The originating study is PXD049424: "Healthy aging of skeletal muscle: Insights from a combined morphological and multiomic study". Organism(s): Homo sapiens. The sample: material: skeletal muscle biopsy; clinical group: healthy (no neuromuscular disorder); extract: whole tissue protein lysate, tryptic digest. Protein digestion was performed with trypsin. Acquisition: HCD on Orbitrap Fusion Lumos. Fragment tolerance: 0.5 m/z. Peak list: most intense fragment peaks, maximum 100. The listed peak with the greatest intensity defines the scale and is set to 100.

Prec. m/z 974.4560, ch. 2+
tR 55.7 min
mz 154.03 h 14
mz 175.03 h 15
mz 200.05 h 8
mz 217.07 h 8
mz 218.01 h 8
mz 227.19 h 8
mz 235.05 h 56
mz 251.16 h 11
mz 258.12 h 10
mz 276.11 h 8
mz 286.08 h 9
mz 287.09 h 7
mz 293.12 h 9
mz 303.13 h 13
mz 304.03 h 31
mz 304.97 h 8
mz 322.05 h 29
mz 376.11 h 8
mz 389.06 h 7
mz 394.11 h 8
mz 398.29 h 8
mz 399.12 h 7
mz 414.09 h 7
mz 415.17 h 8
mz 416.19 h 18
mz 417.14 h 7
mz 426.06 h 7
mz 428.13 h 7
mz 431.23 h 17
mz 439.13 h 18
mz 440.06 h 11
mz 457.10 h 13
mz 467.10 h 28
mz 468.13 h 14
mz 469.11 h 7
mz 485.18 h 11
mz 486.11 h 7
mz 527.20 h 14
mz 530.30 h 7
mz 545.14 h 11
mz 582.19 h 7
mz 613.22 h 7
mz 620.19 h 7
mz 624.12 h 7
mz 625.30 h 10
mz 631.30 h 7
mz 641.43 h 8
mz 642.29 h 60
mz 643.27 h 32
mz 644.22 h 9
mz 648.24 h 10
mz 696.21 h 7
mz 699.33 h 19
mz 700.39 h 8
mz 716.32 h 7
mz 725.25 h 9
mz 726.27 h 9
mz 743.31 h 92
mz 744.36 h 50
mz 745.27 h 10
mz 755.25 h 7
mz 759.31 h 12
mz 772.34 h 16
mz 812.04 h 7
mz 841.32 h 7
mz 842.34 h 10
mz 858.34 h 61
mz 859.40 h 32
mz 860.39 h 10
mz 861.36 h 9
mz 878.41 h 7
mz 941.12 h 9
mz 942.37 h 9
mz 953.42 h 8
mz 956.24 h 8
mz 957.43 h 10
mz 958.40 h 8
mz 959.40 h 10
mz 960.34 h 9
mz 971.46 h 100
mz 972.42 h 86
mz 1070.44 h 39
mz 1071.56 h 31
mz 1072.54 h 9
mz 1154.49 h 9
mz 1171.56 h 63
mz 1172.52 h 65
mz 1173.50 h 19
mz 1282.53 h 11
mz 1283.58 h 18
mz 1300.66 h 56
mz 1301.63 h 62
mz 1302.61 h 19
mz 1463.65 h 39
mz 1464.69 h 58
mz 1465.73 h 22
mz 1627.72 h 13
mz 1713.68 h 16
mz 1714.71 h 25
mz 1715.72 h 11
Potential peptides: {"SM(+15.99)SYYETVLDTPEIQR": "confident, 99%"}
Formula: C84H130N20O31S
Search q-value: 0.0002
From protein: Nebulin (NEB, P20929)
Residues: 7792-7807
Taxon: Homo sapiens
Neutral mass: 1946.897 Da
Explained peaks:
y1: 175.03
b2-H2O: 217.07
b2-NH3: 218.01
b2: 235.05
y2-NH3: 286.08
y2: 303.13
b3-H2O: 304.03
b3: 322.05
y3-H2O: 398.29
y3: 416.19
y3 iso1: 417.14
a4: 457.10
b4-H2O: 467.10
b4: 485.18
y4-H2O: 527.20
y4: 545.14
a5: 620.19
y5-NH3: 625.30
y5: 642.29
y5 iso1: 643.27
b5: 648.24
y6-H2O: 725.25
y6-NH3: 726.27
y6: 743.31
y6 iso1: 744.36
b6-H2O: 759.31
y7-NH3: 841.32
y7: 858.34
y7 iso1: 859.40
b7: 878.41
y8-H2O: 953.42
b8-H2O: 959.40
y8: 971.46
y9: 1070.44
y9 iso1: 1071.56
y10-NH3: 1154.49
y10: 1171.56
y11-H2O: 1282.53
y11-NH3: 1283.58
y11: 1300.66
y12: 1463.65
b14-H2O: 1627.72
y14: 1713.68